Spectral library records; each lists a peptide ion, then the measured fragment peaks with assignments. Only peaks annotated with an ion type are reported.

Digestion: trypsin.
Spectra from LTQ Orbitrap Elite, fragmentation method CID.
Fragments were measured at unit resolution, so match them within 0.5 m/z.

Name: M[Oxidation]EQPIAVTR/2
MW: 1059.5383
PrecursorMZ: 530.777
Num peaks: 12
259.15 8 y2-NH3 or b2-H2O
276.24 20 y2
277.09 24 b2
375.32 8 y3
405.20 38 b3
406.20 10 b3 isotope
428.34 9 y4-H2O
446.35 16 y4
522.03 76 precursor-H2O++
656.41 100 y6
657.40 40 y6 isotope
784.50 31 y7
ID confidence: near certain, 99%